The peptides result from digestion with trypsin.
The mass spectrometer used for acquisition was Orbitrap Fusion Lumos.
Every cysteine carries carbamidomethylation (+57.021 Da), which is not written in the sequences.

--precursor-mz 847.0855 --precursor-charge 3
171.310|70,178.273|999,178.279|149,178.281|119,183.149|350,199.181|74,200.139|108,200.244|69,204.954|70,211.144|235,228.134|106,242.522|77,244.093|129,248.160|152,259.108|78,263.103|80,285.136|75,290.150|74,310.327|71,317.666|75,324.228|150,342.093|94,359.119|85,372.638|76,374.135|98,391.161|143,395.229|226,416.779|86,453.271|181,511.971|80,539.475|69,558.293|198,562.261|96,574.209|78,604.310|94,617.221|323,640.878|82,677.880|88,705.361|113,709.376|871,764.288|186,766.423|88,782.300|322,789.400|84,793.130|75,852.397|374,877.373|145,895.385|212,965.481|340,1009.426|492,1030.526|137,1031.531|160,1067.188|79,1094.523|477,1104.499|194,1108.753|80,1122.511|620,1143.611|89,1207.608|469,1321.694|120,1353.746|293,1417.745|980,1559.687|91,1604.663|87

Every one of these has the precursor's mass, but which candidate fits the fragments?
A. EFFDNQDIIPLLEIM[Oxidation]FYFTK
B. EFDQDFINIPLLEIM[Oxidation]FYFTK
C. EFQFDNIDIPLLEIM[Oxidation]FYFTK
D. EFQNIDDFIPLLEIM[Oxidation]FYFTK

Answer B: EFDQDFINIPLLEIM[Oxidation]FYFTK.

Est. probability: 0.99
Marked peaks: {"183.15": "int. IP-CO", "200.14": "int. IN-CO", "211.14": "int. IP", "228.13": "int. IN", "244.09": "int. DQ", "248.16": "y2", "259.11": "b2-H2O", "263.10": "int. FD", "324.23": "int. IPL", "359.12": "int. DQD", "374.14": "b3-H2O", "391.16": "int. FDQ", "395.23": "y3", "453.27": "int. PLLE", "558.29": "y4", "604.31": "y9++", "617.22": "b5-H2O", "705.36": "y5", "709.38": "y11++", "764.29": "b6-H2O", "782.30": "b6", "852.40": "y6", "877.37": "b7-H2O", "895.39": "b7", "965.48": "y7", "1009.43": "b8", "1030.53": "y8-CH4SO", "1031.53": "y8-CH4SO isotope", "1094.52": "y8", "1104.50": "b9-H2O", "1122.51": "b9", "1143.61": "y9-CH4SO", "1207.61": "y9", "1353.75": "y11-CH4SO", "1417.75": "y11"}